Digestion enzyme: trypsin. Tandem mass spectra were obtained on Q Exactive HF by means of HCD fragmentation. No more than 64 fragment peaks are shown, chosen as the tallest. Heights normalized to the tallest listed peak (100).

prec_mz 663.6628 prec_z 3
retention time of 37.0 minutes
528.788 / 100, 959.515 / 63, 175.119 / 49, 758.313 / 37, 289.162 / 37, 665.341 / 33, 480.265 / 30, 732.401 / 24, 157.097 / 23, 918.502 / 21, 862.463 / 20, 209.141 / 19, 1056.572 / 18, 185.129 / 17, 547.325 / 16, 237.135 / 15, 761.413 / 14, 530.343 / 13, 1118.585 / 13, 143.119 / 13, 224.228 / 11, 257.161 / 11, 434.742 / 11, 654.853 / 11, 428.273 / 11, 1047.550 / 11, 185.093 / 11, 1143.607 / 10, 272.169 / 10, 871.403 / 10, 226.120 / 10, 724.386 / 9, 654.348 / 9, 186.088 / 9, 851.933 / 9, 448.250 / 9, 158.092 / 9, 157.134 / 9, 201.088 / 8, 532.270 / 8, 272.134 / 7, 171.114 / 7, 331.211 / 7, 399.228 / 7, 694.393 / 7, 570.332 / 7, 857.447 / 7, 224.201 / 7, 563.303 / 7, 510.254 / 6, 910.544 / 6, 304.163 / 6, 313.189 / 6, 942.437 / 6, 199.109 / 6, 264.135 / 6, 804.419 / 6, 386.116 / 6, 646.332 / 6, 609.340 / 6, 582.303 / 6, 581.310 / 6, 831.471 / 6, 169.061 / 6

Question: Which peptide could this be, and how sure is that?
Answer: {"HVDAGYDIAESVSDAKGVR": 0.99}

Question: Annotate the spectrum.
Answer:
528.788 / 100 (unassigned), 959.515 / 63 (unassigned), 175.119 / 49 (y1+), 758.313 / 37 (b7+), 289.162 / 37 (unassigned), 665.341 / 33 (y13-NH3++), 480.265 / 30 (unassigned), 732.401 / 24 (y7+), 157.097 / 23 (unassigned), 918.502 / 21 (y9+), 862.463 / 20 (unassigned), 209.141 / 19 (a2+), 1056.572 / 18 (unassigned), 185.129 / 17 (unassigned), 547.325 / 16 (unassigned), 237.135 / 15 (b2+), 761.413 / 14 (unassigned), 530.343 / 13 (y5+), 1118.585 / 13 (y11+), 143.119 / 13 (unassigned), 224.228 / 11 (unassigned), 257.161 / 11 (y2-NH3+), 434.742 / 11 (unassigned), 654.853 / 11 (unassigned), 428.273 / 11 (unassigned), 1047.550 / 11 (y10+), 185.093 / 11 (unassigned), 1143.607 / 10 (unassigned), 272.169 / 10 (unassigned), 871.403 / 10 (b8+), 226.120 / 10 (unassigned), 724.386 / 9 (unassigned), 654.348 / 9 (unassigned), 186.088 / 9 (unassigned), 851.933 / 9 (unassigned), 448.250 / 9 (unassigned), 158.092 / 9 (y1-NH3+), 157.134 / 9 (unassigned), 201.088 / 8 (unassigned), 532.270 / 8 (unassigned), 272.134 / 7 (unassigned), 171.114 / 7 (unassigned), 331.211 / 7 (y3+), 399.228 / 7 (unassigned), 694.393 / 7 (unassigned), 570.332 / 7 (unassigned), 857.447 / 7 (unassigned), 224.201 / 7 (unassigned), 563.303 / 7 (unassigned), 510.254 / 6 (unassigned), 910.544 / 6 (unassigned), 304.163 / 6 (unassigned), 313.189 / 6 (unassigned), 942.437 / 6 (b9+), 199.109 / 6 (unassigned), 264.135 / 6 (unassigned), 804.419 / 6 (unassigned), 386.116 / 6 (unassigned), 646.332 / 6 (unassigned), 609.340 / 6 (unassigned), 582.303 / 6 (unassigned), 581.310 / 6 (unassigned), 831.471 / 6 (y8+), 169.061 / 6 (unassigned)

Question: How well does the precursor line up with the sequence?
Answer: The error is +3.3 ppm relative to the theoretical m/z of 663.6606.

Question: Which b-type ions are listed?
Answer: b2, b7, b8 and b9.